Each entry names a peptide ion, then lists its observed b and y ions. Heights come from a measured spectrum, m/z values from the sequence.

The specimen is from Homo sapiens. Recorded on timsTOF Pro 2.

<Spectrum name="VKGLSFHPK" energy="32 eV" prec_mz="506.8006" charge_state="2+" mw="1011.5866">
<peak_mz>615.325 244.166 728.409 785.430 769.436 528.293 381.224 913.525</peak_mz>
<h>100 70 44 42 24 18 15 9</h>
<label>"y5" "y2" "y6" "y7" "b7" "y4" "y3" "y8"</label>
</Spectrum>

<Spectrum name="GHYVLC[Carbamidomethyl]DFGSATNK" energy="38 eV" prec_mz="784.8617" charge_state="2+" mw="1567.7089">
<peak_mz>992.429 358.151 1211.573 1422.611 839.389 433.241 520.273 457.219 999.420 570.303 577.294 730.334 1112.504 1374.636</peak_mz>
<h>100 95 85 85 77 40 40 32 27 19 19 16 16 16</h>
<label>"b8" "b3" "y11" "b13" "y8" "y4" "y5" "b4" "y9" "b5" "y6" "b6" "y10" "y12"</label>
</Spectrum>

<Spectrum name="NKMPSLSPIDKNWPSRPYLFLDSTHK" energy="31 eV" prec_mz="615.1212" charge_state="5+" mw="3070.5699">
<peak_mz>610.819 587.278 284.172 855.439 847.431 873.952 336.181 374.186 385.219 558.270 472.251 780.912 1109.076 1052.534 671.354 700.362 1083.550 1157.603 968.523 1186.615</peak_mz>
<h>100 86 53 38 37 37 32 31 26 21 19 19 19 18 16 16 10 9 8 8</h>
<label>"y10²⁺" "y5" "y2" "b8" "y7" "y14²⁺" "b6²⁺" "b3" "y3" "b5" "y4" "y13²⁺" "y18²⁺" "y17²⁺" "b6" "y6" "b10" "y19²⁺" "b9" "b20²⁺"</label>
</Spectrum>